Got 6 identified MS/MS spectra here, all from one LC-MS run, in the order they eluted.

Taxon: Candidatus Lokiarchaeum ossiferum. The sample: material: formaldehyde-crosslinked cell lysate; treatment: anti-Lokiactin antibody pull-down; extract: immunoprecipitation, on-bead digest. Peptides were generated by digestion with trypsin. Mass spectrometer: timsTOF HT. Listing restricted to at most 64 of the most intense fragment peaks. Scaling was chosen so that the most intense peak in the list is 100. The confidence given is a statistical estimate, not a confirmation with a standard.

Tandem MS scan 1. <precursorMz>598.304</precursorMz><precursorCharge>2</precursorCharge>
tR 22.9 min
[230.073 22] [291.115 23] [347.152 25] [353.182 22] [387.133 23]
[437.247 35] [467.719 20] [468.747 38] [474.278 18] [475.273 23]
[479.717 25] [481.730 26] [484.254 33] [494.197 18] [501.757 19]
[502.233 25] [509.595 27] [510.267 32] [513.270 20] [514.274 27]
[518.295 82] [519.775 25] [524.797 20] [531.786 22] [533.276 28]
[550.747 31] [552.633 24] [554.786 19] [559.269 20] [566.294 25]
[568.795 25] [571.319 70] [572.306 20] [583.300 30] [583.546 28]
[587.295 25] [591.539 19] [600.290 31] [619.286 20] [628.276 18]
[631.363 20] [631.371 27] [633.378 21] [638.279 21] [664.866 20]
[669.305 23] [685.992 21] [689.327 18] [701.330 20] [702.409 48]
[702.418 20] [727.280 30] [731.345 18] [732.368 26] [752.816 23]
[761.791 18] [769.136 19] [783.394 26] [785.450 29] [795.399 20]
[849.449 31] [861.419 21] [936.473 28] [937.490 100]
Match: ASTSM[+15.9949]AIGSNIK [probable]
Molecular formula: C48H86N14O19S
Theoretical neutral mass: 1194.5914 Da
Protein's organism: Candidatus Lokiarchaeum
Fragment annotation:
[230.073 22] [unknown] [291.115 23] [unknown] [347.152 25] [b4+] [353.182 22] [unknown] [387.133 23] [unknown]
[437.247 35] [unknown] [467.719 20] [unknown] [468.747 38] [y9++] [474.278 18] [unknown] [475.273 23] [unknown]
[479.717 25] [unknown] [481.730 26] [unknown] [484.254 33] [unknown] [494.197 18] [b5+] [501.757 19] [unknown]
[502.233 25] [unknown] [509.595 27] [unknown] [510.267 32] [y10-H2O++] [513.270 20] [unknown] [514.274 27] [unknown]
[518.295 82] [y5+] [519.775 25] [unknown] [524.797 20] [unknown] [531.786 22] [unknown] [533.276 28] [unknown]
[550.747 31] [unknown] [552.633 24] [unknown] [554.786 19] [unknown] [559.269 20] [unknown] [566.294 25] [unknown]
[568.795 25] [unknown] [571.319 70] [unknown] [572.306 20] [unknown] [583.300 30] [unknown] [583.546 28] [unknown]
[587.295 25] [unknown] [591.539 19] [unknown] [600.290 31] [unknown] [619.286 20] [unknown] [628.276 18] [unknown]
[631.363 20] [unknown] [631.371 27] [y6+] [633.378 21] [unknown] [638.279 21] [unknown] [664.866 20] [unknown]
[669.305 23] [unknown] [685.992 21] [unknown] [689.327 18] [unknown] [701.330 20] [unknown] [702.409 48] [unknown]
[702.418 20] [y7+] [727.280 30] [unknown] [731.345 18] [unknown] [732.368 26] [unknown] [752.816 23] [unknown]
[761.791 18] [unknown] [769.136 19] [unknown] [783.394 26] [unknown] [785.450 29] [y8-CH4SO+] [795.399 20] [unknown]
[849.449 31] [y8+] [861.419 21] [unknown] [936.473 28] [y9+] [937.490 100] [unknown]

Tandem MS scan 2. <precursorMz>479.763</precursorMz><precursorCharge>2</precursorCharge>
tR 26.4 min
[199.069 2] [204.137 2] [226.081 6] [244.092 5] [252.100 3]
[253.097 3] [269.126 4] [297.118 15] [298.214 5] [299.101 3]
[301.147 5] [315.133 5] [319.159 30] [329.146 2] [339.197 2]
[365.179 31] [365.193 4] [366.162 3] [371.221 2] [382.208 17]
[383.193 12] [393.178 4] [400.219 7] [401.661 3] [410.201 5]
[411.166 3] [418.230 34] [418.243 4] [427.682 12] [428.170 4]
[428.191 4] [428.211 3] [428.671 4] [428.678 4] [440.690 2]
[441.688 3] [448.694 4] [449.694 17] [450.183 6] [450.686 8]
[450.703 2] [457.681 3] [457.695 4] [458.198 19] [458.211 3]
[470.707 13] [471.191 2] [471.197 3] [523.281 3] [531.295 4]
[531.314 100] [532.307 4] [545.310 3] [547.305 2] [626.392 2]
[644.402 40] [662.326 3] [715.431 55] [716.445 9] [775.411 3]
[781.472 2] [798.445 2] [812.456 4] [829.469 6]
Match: ENAIIVDGK [confident]
Molecular formula: C41H71N11O15
Theoretical neutral mass: 957.5131 Da
Protein's organism: Candidatus Lokiarchaeum
Fragment annotation:
[199.069 2] [unknown] [204.137 2] [y2+] [226.081 6] [b2-H2O+] [244.092 5] [b2+] [252.100 3] [unknown]
[253.097 3] [unknown] [269.126 4] [unknown] [297.118 15] [b3-H2O+] [298.214 5] [internal AII] [299.101 3] [unknown]
[301.147 5] [y3-H2O+] [315.133 5] [b3+] [319.159 30] [y3+] [329.146 2] [unknown] [339.197 2] [unknown]
[365.179 31] [unknown] [365.193 4] [unknown] [366.162 3] [unknown] [371.221 2] [unknown] [382.208 17] [unknown]
[383.193 12] [unknown] [393.178 4] [unknown] [400.219 7] [y4-H2O+] [401.661 3] [unknown] [410.201 5] [b4-H2O+]
[411.166 3] [unknown] [418.230 34] [y4+] [418.243 4] [unknown] [427.682 12] [unknown] [428.170 4] [unknown]
[428.191 4] [unknown] [428.211 3] [b4+] [428.671 4] [unknown] [428.678 4] [unknown] [440.690 2] [unknown]
[441.688 3] [unknown] [448.694 4] [unknown] [449.694 17] [unknown] [450.183 6] [unknown] [450.686 8] [unknown]
[450.703 2] [unknown] [457.681 3] [unknown] [457.695 4] [unknown] [458.198 19] [unknown] [458.211 3] [unknown]
[470.707 13] [unknown] [471.191 2] [unknown] [471.197 3] [unknown] [523.281 3] [b5-H2O+] [531.295 4] [unknown]
[531.314 100] [y5+] [532.307 4] [unknown] [545.310 3] [unknown] [547.305 2] [unknown] [626.392 2] [y6-H2O+]
[644.402 40] [y6+] [662.326 3] [unknown] [715.431 55] [y7+] [716.445 9] [unknown] [775.411 3] [unknown]
[781.472 2] [unknown] [798.445 2] [unknown] [812.456 4] [y8-NH3+] [829.469 6] [y8+]

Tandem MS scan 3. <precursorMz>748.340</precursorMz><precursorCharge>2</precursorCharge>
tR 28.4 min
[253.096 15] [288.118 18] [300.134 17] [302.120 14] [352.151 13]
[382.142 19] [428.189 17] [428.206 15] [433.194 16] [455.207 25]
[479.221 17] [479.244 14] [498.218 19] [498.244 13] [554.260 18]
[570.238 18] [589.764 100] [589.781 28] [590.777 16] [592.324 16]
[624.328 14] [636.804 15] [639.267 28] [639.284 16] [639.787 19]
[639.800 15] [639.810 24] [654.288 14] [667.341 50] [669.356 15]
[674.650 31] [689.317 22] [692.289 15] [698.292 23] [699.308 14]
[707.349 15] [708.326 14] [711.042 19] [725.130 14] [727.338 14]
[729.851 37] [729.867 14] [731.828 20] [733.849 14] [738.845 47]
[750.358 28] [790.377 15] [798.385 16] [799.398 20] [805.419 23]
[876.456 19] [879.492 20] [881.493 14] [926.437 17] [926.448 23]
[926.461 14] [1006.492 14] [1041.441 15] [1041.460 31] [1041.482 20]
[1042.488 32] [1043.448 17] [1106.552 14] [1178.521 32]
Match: SMVHDQMTVYER [probable]
Molecular formula: C62H98N18O21S2
Theoretical neutral mass: 1494.6595 Da
Protein's organism: Candidatus Lokiarchaeum
Fragment annotation:
[253.096 15] [unknown] [288.118 18] [unknown] [300.134 17] [b3-H2O+] [302.120 14] [unknown] [352.151 13] [unknown]
[382.142 19] [unknown] [428.189 17] [unknown] [428.206 15] [unknown] [433.194 16] [unknown] [455.207 25] [b4+]
[479.221 17] [unknown] [479.244 14] [unknown] [498.218 19] [unknown] [498.244 13] [unknown] [554.260 18] [unknown]
[570.238 18] [b5+] [589.764 100] [y9++] [589.781 28] [unknown] [590.777 16] [unknown] [592.324 16] [unknown]
[624.328 14] [unknown] [636.804 15] [unknown] [639.267 28] [unknown] [639.284 16] [unknown] [639.787 19] [unknown]
[639.800 15] [unknown] [639.810 24] [unknown] [654.288 14] [unknown] [667.341 50] [y5+] [669.356 15] [unknown]
[674.650 31] [unknown] [689.317 22] [unknown] [692.289 15] [unknown] [698.292 23] [b6+] [699.308 14] [unknown]
[707.349 15] [unknown] [708.326 14] [unknown] [711.042 19] [unknown] [725.130 14] [unknown] [727.338 14] [unknown]
[729.851 37] [unknown] [729.867 14] [unknown] [731.828 20] [unknown] [733.849 14] [unknown] [738.845 47] [unknown]
[750.358 28] [unknown] [790.377 15] [unknown] [798.385 16] [y6+] [799.398 20] [unknown] [805.419 23] [unknown]
[876.456 19] [unknown] [879.492 20] [unknown] [881.493 14] [unknown] [926.437 17] [y7+] [926.448 23] [unknown]
[926.461 14] [unknown] [1006.492 14] [unknown] [1041.441 15] [unknown] [1041.460 31] [y8+] [1041.482 20] [unknown]
[1042.488 32] [unknown] [1043.448 17] [unknown] [1106.552 14] [unknown] [1178.521 32] [y9+]

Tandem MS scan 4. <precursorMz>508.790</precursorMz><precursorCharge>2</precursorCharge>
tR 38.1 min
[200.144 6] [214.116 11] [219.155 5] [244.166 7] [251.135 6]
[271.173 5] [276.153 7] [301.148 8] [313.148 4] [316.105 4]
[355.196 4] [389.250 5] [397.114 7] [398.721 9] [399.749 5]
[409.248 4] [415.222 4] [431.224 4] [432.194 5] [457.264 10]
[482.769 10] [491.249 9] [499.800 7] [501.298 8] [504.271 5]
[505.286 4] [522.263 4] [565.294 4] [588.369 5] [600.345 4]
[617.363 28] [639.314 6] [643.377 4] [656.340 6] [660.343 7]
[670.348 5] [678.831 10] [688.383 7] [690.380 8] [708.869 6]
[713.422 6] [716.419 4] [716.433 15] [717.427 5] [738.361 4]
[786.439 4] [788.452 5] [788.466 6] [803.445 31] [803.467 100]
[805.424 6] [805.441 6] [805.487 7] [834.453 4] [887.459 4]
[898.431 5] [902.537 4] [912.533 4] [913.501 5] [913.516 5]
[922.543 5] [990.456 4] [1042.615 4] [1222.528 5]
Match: NVSVIDTLR [confident]
Molecular formula: C43H77N13O15
Theoretical neutral mass: 1015.5662 Da
Protein's organism: Candidatus Lokiarchaeum
Fragment annotation:
[200.144 6] [unknown] [214.116 11] [b2+] [219.155 5] [unknown] [244.166 7] [unknown] [251.135 6] [unknown]
[271.173 5] [y2-NH3+] [276.153 7] [unknown] [301.148 8] [b3+] [313.148 4] [unknown] [316.105 4] [unknown]
[355.196 4] [unknown] [389.250 5] [y3+] [397.114 7] [unknown] [398.721 9] [unknown] [399.749 5] [unknown]
[409.248 4] [unknown] [415.222 4] [internal SVID] [431.224 4] [unknown] [432.194 5] [unknown] [457.264 10] [unknown]
[482.769 10] [unknown] [491.249 9] [unknown] [499.800 7] [unknown] [501.298 8] [unknown] [504.271 5] [y4+]
[505.286 4] [unknown] [522.263 4] [unknown] [565.294 4] [unknown] [588.369 5] [unknown] [600.345 4] [y5-NH3+]
[617.363 28] [y5+] [639.314 6] [unknown] [643.377 4] [unknown] [656.340 6] [unknown] [660.343 7] [unknown]
[670.348 5] [unknown] [678.831 10] [unknown] [688.383 7] [unknown] [690.380 8] [unknown] [708.869 6] [unknown]
[713.422 6] [unknown] [716.419 4] [unknown] [716.433 15] [y6+] [717.427 5] [unknown] [738.361 4] [unknown]
[786.439 4] [y7-NH3+] [788.452 5] [unknown] [788.466 6] [unknown] [803.445 31] [unknown] [803.467 100] [y7+]
[805.424 6] [unknown] [805.441 6] [unknown] [805.487 7] [unknown] [834.453 4] [unknown] [887.459 4] [unknown]
[898.431 5] [unknown] [902.537 4] [y8+] [912.533 4] [unknown] [913.501 5] [unknown] [913.516 5] [unknown]
[922.543 5] [unknown] [990.456 4] [unknown] [1042.615 4] [unknown] [1222.528 5] [unknown]

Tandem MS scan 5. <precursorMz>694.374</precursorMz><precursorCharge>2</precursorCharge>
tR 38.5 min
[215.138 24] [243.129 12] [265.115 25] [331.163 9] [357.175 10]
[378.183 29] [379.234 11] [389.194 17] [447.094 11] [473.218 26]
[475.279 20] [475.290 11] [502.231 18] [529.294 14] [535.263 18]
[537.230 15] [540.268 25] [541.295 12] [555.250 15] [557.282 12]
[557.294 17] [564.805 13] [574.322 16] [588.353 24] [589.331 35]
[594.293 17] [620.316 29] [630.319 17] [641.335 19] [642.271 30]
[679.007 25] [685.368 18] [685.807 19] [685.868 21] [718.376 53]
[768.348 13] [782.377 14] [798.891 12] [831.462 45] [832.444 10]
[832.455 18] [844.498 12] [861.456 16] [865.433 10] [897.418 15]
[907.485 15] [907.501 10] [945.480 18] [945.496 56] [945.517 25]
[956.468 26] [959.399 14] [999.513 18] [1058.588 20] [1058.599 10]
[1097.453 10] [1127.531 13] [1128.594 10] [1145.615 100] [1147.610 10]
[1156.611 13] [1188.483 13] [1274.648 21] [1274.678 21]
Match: IESLNLENSQLK [confident]
Molecular formula: C59H102N16O22
Theoretical neutral mass: 1386.7355 Da
Protein's organism: Candidatus Lokiarchaeum
Fragment annotation:
[215.138 24] [a2+] [243.129 12] [unknown] [265.115 25] [unknown] [331.163 9] [unknown] [357.175 10] [internal NLE]
[378.183 29] [unknown] [379.234 11] [unknown] [389.194 17] [unknown] [447.094 11] [unknown] [473.218 26] [unknown]
[475.279 20] [unknown] [475.290 11] [y4+] [502.231 18] [unknown] [529.294 14] [unknown] [535.263 18] [unknown]
[537.230 15] [unknown] [540.268 25] [b5-NH3+] [541.295 12] [unknown] [555.250 15] [unknown] [557.282 12] [unknown]
[557.294 17] [b5+] [564.805 13] [y10-NH3++] [574.322 16] [unknown] [588.353 24] [unknown] [589.331 35] [y5+]
[594.293 17] [unknown] [620.316 29] [unknown] [630.319 17] [unknown] [641.335 19] [unknown] [642.271 30] [unknown]
[679.007 25] [unknown] [685.368 18] [p-H2O++] [685.807 19] [unknown] [685.868 21] [p-NH3++] [718.376 53] [y6+]
[768.348 13] [unknown] [782.377 14] [unknown] [798.891 12] [unknown] [831.462 45] [y7+] [832.444 10] [unknown]
[832.455 18] [unknown] [844.498 12] [unknown] [861.456 16] [unknown] [865.433 10] [unknown] [897.418 15] [unknown]
[907.485 15] [unknown] [907.501 10] [unknown] [945.480 18] [unknown] [945.496 56] [y8+] [945.517 25] [unknown]
[956.468 26] [unknown] [959.399 14] [unknown] [999.513 18] [unknown] [1058.588 20] [y9+] [1058.599 10] [unknown]
[1097.453 10] [unknown] [1127.531 13] [unknown] [1128.594 10] [y10-NH3+] [1145.615 100] [y10+] [1147.610 10] [unknown]
[1156.611 13] [unknown] [1188.483 13] [unknown] [1274.648 21] [y11+] [1274.678 21] [unknown]

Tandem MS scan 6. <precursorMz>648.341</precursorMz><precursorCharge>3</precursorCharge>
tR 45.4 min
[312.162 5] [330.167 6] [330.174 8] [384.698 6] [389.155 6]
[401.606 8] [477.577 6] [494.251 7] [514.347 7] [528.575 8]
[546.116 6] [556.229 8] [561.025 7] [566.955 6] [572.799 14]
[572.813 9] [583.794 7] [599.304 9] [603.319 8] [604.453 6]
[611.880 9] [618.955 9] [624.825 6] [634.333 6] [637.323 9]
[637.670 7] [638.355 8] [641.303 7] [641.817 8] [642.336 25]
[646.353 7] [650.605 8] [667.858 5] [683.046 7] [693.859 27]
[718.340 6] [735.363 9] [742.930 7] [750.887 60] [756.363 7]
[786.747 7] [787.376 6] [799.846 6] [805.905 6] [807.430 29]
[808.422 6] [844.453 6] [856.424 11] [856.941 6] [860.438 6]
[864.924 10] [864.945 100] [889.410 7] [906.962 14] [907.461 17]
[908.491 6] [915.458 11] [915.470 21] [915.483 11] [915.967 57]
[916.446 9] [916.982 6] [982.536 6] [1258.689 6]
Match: LTDLNELADAERLNVEK [probable]
Molecular formula: C82H139N23O31
Theoretical neutral mass: 1942.0007 Da
Protein's organism: Candidatus Lokiarchaeum
Fragment annotation:
[312.162 5] [unknown] [330.167 6] [b3+] [330.174 8] [unknown] [384.698 6] [unknown] [389.155 6] [unknown]
[401.606 8] [unknown] [477.577 6] [unknown] [494.251 7] [unknown] [514.347 7] [unknown] [528.575 8] [unknown]
[546.116 6] [unknown] [556.229 8] [unknown] [561.025 7] [unknown] [566.955 6] [unknown] [572.799 14] [y10++]
[572.813 9] [unknown] [583.794 7] [unknown] [599.304 9] [unknown] [603.319 8] [unknown] [604.453 6] [unknown]
[611.880 9] [unknown] [618.955 9] [unknown] [624.825 6] [unknown] [634.333 6] [unknown] [637.323 9] [unknown]
[637.670 7] [unknown] [638.355 8] [unknown] [641.303 7] [unknown] [641.817 8] [unknown] [642.336 25] [p-H2O+++]
[646.353 7] [unknown] [650.605 8] [unknown] [667.858 5] [unknown] [683.046 7] [unknown] [693.859 27] [y12++]
[718.340 6] [unknown] [735.363 9] [unknown] [742.930 7] [unknown] [750.887 60] [y13++] [756.363 7] [unknown]
[786.747 7] [unknown] [787.376 6] [unknown] [799.846 6] [unknown] [805.905 6] [unknown] [807.430 29] [y14++]
[808.422 6] [unknown] [844.453 6] [unknown] [856.424 11] [y15-NH3++] [856.941 6] [unknown] [860.438 6] [unknown]
[864.924 10] [unknown] [864.945 100] [y15++] [889.410 7] [unknown] [906.962 14] [y16-NH3++] [907.461 17] [y16-NH3++ isotope]
[908.491 6] [unknown] [915.458 11] [unknown] [915.470 21] [y16++] [915.483 11] [unknown] [915.967 57] [unknown]
[916.446 9] [unknown] [916.982 6] [unknown] [982.536 6] [unknown] [1258.689 6] [unknown]